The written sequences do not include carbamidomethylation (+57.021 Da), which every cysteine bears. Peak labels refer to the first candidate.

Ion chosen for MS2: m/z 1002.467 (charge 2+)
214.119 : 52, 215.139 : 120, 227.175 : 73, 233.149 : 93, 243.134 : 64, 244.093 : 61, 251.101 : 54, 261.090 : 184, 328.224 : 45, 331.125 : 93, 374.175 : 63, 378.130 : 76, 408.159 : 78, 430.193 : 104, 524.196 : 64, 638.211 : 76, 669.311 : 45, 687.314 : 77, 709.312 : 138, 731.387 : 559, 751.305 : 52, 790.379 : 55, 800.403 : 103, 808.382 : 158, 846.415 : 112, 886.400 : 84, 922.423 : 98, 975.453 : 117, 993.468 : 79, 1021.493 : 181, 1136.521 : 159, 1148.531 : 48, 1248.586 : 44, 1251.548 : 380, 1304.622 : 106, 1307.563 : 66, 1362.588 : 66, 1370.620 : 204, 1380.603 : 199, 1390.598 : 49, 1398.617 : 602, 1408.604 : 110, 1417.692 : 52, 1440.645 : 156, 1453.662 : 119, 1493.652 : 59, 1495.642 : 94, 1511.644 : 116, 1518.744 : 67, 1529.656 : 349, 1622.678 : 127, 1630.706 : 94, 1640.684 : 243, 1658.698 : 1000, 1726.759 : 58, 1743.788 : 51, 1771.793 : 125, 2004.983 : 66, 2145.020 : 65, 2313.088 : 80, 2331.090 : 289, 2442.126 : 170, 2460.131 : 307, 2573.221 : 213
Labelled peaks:
214.119	int. VN
215.139	y2-H2O
227.175	int. IL
233.149	y2
243.134	int. EI
251.101	b2
261.090	int. ME
328.224	y3-H2O
331.125	int. TGDG
374.175	int. MEI
378.130	int. DDF
408.159	int. FME
524.196	b5
709.312	b7
790.379	b8-H2O
808.382	b8
886.400	b16²⁺
922.423	b9
993.468	parent-H2O²⁺
1021.493	b10
1136.521	b11
1251.548	b12
1370.620	a13
1380.603	b13-H2O
1398.617	b13
1511.644	b14-H2O
1529.656	b14
1630.706	a15
1640.684	b15-H2O
1658.698	b15
1743.788	a16
1771.793	b16
Leading candidate: YSTGDGKVNVDDFMEILT
Match confidence: firm, 99%
Close rivals: none in contention
Theoretical neutral mass: 2002.9194 Da; Matched intensity: 59%; Bond coverage: 12 of 17; From protein: Uncharacterized protein (NEMVEDRAFT_v1g243450, A7S7W7); Location: 627-644; Species: Nematostella vectensis; Peptide ends: one end was not made by the enzyme; Order not shown by the fragments: Y1-S2, T3-D5, G6-K7, L17-T18

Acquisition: Organism(s): Nematostella vectensis. Proteins were proteolysed with trypsin. The data come from Q Exactive. The peak lists were processed by MaxQuant, which moves fragments of known charge to their 1+ m/z.